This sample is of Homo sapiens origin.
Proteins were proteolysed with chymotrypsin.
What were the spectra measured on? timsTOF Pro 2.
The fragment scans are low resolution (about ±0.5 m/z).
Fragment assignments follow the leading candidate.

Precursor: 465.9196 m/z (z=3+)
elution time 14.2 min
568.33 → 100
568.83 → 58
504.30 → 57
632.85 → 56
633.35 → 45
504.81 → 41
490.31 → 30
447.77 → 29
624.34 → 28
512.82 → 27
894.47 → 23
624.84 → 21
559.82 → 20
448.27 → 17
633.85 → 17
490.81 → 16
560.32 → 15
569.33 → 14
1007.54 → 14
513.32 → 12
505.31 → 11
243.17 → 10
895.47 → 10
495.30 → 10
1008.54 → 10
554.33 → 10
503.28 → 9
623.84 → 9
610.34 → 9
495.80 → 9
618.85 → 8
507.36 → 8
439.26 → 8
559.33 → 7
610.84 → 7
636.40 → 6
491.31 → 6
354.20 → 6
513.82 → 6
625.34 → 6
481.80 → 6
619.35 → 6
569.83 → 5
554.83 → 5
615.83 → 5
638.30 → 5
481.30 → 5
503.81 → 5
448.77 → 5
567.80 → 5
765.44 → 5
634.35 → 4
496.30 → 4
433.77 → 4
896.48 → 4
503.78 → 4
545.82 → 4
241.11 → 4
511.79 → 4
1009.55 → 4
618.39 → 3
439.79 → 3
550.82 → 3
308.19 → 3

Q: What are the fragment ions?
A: y2-H2O 243.17; b7++ 447.77; b4-NH3 490.31; b8-H2O++ 495.30; b8++ 504.30; b4 507.36; b9++ 568.33; b5-H2O 618.39; b10-H2O++ 623.84; b10++ 632.85; b5 636.40; b6 765.44; b7 894.47; b7 isotope 895.47; b8 1007.54; b8 isotope 1008.54

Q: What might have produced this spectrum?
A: KKLHEEEIQEL
Confidence: 99%

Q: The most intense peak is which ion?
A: Identity of m/z 568.33: b9++ - the first 9 residues (KKLHEEEIQ), charge 2+.

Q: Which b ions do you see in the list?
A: b4, b5, b6, b7, b8, b9 and b10.

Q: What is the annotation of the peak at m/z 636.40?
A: The peak at m/z 636.40 is the ion b5, which here means the first 5 residues (KKLHE), charge 1+.